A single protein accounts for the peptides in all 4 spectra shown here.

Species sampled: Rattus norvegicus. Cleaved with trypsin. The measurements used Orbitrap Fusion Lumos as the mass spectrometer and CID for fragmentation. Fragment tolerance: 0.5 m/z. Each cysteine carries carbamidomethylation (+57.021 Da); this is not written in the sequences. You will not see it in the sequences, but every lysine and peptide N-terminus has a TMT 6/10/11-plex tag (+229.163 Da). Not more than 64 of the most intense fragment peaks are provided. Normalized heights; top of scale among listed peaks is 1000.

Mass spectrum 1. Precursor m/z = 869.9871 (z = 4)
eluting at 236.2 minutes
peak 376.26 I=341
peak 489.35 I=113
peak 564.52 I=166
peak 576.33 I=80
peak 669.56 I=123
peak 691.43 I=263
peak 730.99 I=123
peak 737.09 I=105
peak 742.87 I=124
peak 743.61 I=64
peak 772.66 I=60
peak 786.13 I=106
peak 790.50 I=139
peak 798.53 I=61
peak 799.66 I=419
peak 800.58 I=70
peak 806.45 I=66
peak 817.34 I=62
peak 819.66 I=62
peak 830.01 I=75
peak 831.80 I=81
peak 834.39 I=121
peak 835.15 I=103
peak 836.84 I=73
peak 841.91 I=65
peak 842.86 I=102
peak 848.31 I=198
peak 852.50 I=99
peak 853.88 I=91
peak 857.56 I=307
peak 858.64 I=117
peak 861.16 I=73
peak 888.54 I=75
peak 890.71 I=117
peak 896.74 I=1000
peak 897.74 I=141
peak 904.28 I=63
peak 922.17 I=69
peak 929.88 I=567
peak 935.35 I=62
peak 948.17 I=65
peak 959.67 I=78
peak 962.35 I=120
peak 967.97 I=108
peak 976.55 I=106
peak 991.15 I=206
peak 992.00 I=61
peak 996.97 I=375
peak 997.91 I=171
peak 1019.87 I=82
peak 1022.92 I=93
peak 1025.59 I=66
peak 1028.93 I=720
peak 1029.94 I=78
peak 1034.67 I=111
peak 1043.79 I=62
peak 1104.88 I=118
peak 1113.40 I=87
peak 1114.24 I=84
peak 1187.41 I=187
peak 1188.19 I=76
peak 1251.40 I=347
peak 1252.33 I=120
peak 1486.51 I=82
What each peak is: 799.66 = b_10 2+, 996.97 = y_15 2+, 1251.40 = b_18 2+, 376.26 = y_1, 691.43 = y_4, 848.31 = b_11 2+, 1187.41 = b_17 2+, 564.52 = b_6 2+, 790.50 = y_5, 742.87 = b_9 2+, 669.56 = b_8 2+, 962.35 = b_13 2+, 489.35 = y_2, 976.55 = y_6, 842.86 = y_12 2+, 1019.87 = b_14 2+, 576.33 = y_3, 888.54 = b_12-H2O 2+
Top candidate: LSPQDKPIFLPVEDTSFQWVDSLK, 0.99

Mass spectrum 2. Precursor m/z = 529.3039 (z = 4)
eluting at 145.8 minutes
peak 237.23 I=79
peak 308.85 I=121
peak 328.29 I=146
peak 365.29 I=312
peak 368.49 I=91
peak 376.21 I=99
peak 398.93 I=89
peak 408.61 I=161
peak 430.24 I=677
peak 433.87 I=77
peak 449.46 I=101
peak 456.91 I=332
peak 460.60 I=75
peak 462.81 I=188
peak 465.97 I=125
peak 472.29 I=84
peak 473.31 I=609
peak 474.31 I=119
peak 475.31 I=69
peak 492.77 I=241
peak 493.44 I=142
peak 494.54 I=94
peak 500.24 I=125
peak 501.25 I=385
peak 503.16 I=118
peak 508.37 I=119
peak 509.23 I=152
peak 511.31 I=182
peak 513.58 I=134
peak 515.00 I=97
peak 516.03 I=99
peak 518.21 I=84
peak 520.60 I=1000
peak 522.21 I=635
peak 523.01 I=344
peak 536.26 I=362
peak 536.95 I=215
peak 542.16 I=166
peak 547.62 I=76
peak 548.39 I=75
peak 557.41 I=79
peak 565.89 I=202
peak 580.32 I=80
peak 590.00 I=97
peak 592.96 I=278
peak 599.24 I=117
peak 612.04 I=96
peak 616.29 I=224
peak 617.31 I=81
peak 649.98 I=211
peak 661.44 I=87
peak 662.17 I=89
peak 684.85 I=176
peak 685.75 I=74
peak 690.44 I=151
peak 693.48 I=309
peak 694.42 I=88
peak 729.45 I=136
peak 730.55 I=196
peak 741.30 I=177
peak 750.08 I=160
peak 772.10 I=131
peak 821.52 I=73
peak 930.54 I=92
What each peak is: 522.21 = b_7 2+, 473.31 = y_2, 536.26 = y_8 2+, 365.29 = b_4 2+, 693.48 = y_11 2+, 592.96 = y_9 2+, 492.77 = y_7 2+, 616.29 = b_3, 649.98 = y_10 2+, 565.89 = b_8 2+, 462.81 = y_11 3+, 750.08 = y_12 2+, 729.45 = b_4, 772.10 = b_12 2+, 474.31 = y_2 iso1, 503.16 = b_2, 449.46 = y_6 2+, 376.21 = y_1, 930.54 = b_6, 398.93 = y_5 2+, 617.31 = b_3 iso1, 237.23 = y_2 2+, 433.87 = y_10 3+, 821.52 = b_13 2+
Top candidate: CILLSNLSSTSHVPK, 0.99

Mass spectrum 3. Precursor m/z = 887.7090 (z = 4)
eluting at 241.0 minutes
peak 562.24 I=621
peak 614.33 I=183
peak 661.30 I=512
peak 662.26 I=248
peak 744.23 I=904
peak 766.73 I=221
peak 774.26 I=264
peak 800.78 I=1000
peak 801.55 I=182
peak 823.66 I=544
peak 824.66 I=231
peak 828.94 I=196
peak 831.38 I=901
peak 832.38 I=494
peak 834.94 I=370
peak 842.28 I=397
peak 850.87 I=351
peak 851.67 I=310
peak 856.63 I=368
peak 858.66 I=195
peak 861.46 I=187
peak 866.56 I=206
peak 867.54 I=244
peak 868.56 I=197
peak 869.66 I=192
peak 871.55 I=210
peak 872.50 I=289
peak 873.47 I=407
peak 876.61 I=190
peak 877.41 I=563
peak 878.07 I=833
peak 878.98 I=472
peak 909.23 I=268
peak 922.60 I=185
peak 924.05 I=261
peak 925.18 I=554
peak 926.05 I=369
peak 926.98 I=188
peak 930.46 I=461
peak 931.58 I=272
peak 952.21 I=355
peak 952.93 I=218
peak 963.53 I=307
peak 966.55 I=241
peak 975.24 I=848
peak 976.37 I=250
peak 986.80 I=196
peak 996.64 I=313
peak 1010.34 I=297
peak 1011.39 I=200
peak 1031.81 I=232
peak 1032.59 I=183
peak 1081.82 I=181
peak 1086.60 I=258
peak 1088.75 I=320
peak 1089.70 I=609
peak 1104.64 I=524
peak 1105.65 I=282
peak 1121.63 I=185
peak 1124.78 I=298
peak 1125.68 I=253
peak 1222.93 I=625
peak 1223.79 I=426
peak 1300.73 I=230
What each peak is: 831.38 = y_7, 975.24 = y_18 2+, 562.24 = y_4, 877.41 = b_15-H2O 2+, 823.66 = y_15 2+, 1104.64 = b_9, 661.30 = y_5, 832.38 = y_7 iso1, 930.46 = y_8, 952.21 = b_16 2+, 1124.78 = y_20 2+, 1105.65 = b_9 iso1, 931.58 = y_8 iso1, 774.26 = y_6, 1086.60 = y_10, 662.26 = y_5 iso1, 1031.81 = y_19 2+, 1300.73 = b_11, 871.55 = b_7-H2O, 861.46 = a_7, 614.33 = b_4
Top candidate: SILATSSSQPVWLTAMNCPTSGVVGLVNCLR, 0.99

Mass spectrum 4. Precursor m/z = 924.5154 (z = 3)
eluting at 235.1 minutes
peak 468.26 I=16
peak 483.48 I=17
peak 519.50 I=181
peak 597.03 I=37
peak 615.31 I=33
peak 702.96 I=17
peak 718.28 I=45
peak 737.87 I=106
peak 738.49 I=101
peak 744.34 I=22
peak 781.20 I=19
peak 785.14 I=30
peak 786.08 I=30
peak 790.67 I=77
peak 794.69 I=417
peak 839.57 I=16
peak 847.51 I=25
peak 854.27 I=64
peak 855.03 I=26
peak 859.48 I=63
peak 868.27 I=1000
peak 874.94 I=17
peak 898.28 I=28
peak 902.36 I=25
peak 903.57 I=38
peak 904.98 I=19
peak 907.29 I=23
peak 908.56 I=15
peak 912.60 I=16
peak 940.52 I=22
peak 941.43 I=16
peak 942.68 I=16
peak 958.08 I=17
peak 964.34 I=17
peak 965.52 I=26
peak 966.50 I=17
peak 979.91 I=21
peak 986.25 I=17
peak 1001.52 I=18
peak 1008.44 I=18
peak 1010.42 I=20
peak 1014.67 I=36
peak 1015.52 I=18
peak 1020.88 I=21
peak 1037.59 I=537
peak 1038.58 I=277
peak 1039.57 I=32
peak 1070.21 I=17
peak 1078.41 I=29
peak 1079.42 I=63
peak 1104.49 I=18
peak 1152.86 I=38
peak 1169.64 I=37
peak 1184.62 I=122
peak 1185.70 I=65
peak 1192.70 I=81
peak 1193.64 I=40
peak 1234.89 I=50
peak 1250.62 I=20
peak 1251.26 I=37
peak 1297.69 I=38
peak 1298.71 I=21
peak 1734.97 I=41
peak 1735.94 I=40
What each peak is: 868.27 = b_14 2+, 1037.59 = y_9, 794.69 = b_13 2+, 1038.58 = y_9 iso1, 519.50 = y_9 2+, 1184.62 = y_10, 737.87 = b_12 2+, 1192.70 = b_9, 790.67 = y_14 2+, 1185.70 = y_10 iso1, 1734.97 = b_14, 1193.64 = b_9 iso1, 1735.94 = b_14 iso1, 1297.69 = y_11, 1152.86 = b_19 2+, 597.03 = b_9 2+, 1014.67 = b_17 2+, 615.31 = y_5, 965.52 = b_7, 847.51 = y_15 2+, 940.52 = y_8, 744.34 = y_6, 1298.71 = y_11 iso1, 1250.62 = b_21 2+, 966.50 = b_7 iso1, 941.43 = y_8 iso1, 468.26 = y_4
Top candidate: VHLTGIDINPNALFPPVEFPVPR, 0.99

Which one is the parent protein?
Fatty acid synthase (Fasn, P12785).